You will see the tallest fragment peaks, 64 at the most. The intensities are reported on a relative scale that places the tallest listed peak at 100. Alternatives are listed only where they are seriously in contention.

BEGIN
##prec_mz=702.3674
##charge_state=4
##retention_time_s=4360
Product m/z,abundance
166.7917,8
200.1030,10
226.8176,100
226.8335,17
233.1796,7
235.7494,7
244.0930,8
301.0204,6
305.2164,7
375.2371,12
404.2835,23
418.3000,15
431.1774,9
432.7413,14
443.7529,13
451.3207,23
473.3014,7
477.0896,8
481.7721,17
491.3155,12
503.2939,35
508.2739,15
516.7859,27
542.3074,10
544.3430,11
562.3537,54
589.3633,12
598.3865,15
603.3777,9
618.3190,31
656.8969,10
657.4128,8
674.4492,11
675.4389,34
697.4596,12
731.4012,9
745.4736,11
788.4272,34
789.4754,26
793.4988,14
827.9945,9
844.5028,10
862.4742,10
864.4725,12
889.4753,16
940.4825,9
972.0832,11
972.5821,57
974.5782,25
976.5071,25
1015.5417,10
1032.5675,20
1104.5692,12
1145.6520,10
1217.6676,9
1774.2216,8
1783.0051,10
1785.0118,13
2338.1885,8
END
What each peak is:
y3	375.2371
y4	503.2939
y5	618.3190
y6	731.4012
y7	788.4272
y8	889.4753
y9	976.5071
y10	1104.5692
b1	404.2835
b2	491.3155
b3	562.3537
b4	675.4389
b5	789.4754
b7	1032.5675
b8	1145.6520
b2-H2O	473.3014
b3-H2O	544.3430
b7-NH3	1015.5417
tag ion	305.2164
Assignment: (+304.21)-VSALNNEIAQASAEQSTGIDQISR (0.99)
Share of listed intensity explained: 39%; Backbone bonds with an ion: 15 of 23; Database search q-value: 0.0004; Stretches of unproven order: N6-E7, A9-E14, I22-R24

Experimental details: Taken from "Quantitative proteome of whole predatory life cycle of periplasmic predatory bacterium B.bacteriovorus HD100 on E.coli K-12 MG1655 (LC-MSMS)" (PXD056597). Source species: Bdellovibrio bacteriovorus HD100. Conditions of this sample: strain: HD100 and K-12 MG1655; material: cell pellet; genotype: wild type; medium: Ca/HEPES buffer. Proteins were subjected to digestion with trypsin. Acquired on Orbitrap Fusion Lumos.